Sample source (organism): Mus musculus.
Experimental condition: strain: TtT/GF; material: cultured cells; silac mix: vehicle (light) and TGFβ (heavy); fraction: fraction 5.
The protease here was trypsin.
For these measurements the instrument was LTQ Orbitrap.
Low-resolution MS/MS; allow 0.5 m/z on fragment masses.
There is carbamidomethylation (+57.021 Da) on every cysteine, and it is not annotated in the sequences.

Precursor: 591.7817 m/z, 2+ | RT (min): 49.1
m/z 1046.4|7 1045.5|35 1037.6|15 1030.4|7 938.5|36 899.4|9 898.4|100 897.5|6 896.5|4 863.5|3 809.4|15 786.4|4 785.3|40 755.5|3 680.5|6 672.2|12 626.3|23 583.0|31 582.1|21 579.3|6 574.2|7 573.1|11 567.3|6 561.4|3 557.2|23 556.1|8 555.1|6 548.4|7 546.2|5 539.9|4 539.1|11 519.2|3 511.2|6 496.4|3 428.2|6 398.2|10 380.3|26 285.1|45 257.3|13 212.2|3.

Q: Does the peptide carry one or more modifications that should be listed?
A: Yes, it carries a heavy SILAC label on K9.

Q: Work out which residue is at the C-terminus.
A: K, that is, lysine.

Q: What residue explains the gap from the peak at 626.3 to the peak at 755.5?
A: The match is glutamate (E): gap 129.2, residue mass 129.0.

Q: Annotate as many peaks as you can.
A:
| m/z | ion |
|---|---|
| 428.2 | y(3) +CDK[+6.0201] |
| 557.2 | y(4) +E |
| 672.2 | y(5) +D |
| 785.3 | y(6) +L |
| 898.4 | y(7) +I |
| 1045.5 | y(8) +F |
| 285.1 | b(2) +HF |
| 398.2 | b(3) +I |
| 511.2 | b(4) +L |
| 626.3 | b(5) +D |
| 755.5 | b(6) +E |
| 1030.4 | b(8) +CD |
| 539.1 | y(4)-H2O |
| 380.3 | b(3)-H2O |
| 897.5 | b(7)-H2O |
| 257.3 | a(2) |
| 583.0 | p-H2O++ |
| 786.4 | y(6) isotope |
| 899.4 | y(7) isotope |
| 1046.4 | y(8) isotope |

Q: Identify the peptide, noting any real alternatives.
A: HFILDECDK[+6.0201] 99%

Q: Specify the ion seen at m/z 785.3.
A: The peak at m/z 785.3 is y(6): the last 6 residues (LDECDK), charge 1+.